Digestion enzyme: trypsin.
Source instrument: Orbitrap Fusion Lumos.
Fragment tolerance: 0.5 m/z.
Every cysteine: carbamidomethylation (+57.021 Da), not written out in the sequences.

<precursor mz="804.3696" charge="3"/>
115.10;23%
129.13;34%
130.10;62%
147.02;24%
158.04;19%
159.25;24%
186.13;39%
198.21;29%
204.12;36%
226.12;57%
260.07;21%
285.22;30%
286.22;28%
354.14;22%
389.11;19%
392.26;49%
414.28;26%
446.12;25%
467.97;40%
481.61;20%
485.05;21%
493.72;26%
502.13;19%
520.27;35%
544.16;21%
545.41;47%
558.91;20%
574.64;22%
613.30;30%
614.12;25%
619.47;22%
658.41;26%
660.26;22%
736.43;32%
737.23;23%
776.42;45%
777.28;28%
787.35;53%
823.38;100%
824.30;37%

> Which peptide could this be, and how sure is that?
#1 KMSEHYWTPQSNVSNETSTGK: near certain, 99%

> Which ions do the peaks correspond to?
y1-H2O at 129.13 | y1 at 147.02 | imm(W) at 159.25 | y2-H2O at 186.13 | y2 at 204.12 | b2 at 260.07 | y4 at 392.26 | b5 at 613.30 | y7 at 736.43 | b6 at 776.42 | b6 M+1 at 777.28 | y8 at 823.38 | y8 M+1 at 824.30

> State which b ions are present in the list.
b2, b5 and b6.

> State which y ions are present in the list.
y1, y2, y4, y7 and y8.

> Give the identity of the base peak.
For m/z 823.38, the assignment is y8: the last 8 residues (SNETSTGK), charge 1+.

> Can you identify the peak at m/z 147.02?
The identity of the m/z 147.02 peak is y1: the last residue (K), charge 1+.